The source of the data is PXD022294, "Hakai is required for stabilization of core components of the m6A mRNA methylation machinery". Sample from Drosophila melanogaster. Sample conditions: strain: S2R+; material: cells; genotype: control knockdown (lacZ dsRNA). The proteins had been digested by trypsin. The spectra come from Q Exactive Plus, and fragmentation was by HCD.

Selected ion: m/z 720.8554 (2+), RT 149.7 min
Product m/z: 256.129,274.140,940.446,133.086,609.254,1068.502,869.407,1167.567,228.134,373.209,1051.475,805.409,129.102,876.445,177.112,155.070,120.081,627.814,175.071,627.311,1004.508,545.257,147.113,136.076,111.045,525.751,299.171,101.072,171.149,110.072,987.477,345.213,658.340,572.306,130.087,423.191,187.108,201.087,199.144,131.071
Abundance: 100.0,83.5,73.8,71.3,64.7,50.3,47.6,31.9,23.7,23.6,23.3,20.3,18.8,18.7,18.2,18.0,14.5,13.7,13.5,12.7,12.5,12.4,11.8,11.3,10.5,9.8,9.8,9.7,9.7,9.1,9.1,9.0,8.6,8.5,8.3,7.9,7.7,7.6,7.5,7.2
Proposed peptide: SSVVQAFLGEM[Oxidation]EK
Certainty: 99%
PTMs: oxidation on M11; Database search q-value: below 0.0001; Precursor neutral mass: 1439.696 Da; Order not shown by the fragments: F7-L8, G9-E10, M11-E12
Ions assigned: 256.129 (b3-H2O) | 274.140 (b3) | 940.446 (y8) | 609.254 (y5) | 1068.502 (y9) | 869.407 (y7) | 1167.567 (y10) | 228.134 (internal VQ) | 373.209 (b4) | 1051.475 (y9-NH3) | 805.409 (y7-CH4SO) | 129.102 (y1-H2O) | 876.445 (y8-CH4SO) | 120.081 (imm. F) | 175.071 (b2) | 1004.508 (y9-CH4SO) | 545.257 (y5-CH4SO) | 147.113 (y1) | 525.751 (y9-H2O(2+)) | 299.171 (internal VQA) | 101.072 (imm. Q) | 171.149 (internal VV-CO) | 345.213 (a4) | 658.340 (y6-CH4SO) | 572.306 (b6) | 130.087 (y1-NH3) | 423.191 (y3) | 187.108 (internal SV) | 199.144 (internal VV)